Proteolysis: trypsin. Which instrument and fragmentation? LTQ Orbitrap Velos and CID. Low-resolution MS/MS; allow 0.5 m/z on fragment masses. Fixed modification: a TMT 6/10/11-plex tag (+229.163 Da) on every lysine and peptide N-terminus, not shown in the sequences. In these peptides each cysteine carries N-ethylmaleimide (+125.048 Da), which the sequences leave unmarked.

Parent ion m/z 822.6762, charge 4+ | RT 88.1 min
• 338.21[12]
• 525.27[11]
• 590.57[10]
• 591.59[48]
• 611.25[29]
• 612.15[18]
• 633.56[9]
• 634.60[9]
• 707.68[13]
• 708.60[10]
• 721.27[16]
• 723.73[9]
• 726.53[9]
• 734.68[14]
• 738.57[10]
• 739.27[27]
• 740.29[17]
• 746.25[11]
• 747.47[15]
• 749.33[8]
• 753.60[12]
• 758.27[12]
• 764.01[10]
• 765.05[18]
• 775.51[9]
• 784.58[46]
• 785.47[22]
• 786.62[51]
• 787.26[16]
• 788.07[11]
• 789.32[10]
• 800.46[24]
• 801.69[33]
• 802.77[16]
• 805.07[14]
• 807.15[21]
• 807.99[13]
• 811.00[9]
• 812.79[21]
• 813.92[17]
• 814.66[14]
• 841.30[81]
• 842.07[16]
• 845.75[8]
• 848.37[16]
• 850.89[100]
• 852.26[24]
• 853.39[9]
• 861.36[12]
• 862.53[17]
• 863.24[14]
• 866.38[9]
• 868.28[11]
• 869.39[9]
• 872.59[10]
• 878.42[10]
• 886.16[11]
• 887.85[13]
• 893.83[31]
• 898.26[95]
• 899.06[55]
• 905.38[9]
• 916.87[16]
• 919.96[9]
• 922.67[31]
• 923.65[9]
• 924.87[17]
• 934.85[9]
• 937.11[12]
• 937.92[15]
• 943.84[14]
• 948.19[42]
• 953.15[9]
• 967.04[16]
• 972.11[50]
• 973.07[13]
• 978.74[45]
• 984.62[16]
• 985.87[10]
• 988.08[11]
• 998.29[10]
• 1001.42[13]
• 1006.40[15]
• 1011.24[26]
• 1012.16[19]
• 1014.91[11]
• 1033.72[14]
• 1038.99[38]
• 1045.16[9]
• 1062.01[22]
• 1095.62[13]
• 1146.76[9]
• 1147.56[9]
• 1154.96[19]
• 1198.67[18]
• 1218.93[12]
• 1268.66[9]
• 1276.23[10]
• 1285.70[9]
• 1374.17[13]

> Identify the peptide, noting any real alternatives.
GAFNFDKETVINPETGEQIQSWYR
Confidence: almost certain

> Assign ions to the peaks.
[(338.21, "y2"), (611.25, "y4"), (739.27, "y5"), (852.26, "y6"), (747.47, "y12^2+"), (784.58, "b10^2+"), (898.26, "b12^2+"), (1011.24, "b14^2+"), (749.33, "b5-NH3"), (841.30, "b11^2+ or y19^3+"), (740.29, "y5 iso1"), (853.39, "y6 iso1")]

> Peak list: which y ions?
y2, y4, y5, y6 and y12.

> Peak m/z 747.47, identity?
What appears at m/z 747.47 is y12^2+, namely the last 12 residues (PETGEQIQSWYR), charge 2+.